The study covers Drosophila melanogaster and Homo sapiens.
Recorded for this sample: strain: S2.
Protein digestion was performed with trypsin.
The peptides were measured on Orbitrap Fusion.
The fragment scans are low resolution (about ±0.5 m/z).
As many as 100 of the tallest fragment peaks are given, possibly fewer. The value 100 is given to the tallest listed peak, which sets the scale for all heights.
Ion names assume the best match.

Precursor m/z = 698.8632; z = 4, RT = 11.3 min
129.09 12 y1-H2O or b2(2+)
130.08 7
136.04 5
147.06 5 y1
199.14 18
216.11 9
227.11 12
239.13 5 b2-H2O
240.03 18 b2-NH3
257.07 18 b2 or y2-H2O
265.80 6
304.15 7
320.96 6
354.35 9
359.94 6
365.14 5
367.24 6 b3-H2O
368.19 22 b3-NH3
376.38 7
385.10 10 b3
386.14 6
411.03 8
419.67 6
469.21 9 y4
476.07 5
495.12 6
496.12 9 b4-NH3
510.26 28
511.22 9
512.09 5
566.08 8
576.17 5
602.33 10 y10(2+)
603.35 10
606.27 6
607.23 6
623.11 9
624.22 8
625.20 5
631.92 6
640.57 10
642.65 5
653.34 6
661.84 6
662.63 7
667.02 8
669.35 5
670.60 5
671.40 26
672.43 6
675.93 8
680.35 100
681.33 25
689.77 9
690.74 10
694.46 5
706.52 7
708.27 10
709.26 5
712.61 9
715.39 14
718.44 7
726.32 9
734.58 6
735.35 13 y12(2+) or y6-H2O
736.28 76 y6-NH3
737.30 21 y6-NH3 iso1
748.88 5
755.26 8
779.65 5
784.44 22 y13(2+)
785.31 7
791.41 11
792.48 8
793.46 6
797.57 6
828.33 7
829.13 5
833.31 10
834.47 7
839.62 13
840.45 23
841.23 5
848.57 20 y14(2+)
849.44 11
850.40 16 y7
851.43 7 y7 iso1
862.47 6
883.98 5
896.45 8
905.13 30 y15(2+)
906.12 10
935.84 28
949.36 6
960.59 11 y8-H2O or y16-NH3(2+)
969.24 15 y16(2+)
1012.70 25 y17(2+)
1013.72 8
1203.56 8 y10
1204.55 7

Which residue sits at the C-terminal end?
It is lysine (K).

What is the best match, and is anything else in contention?
QQQQQQSQLQVQHPQQPQRPPQK
Est. probability: 0.99
Not ruled out: none close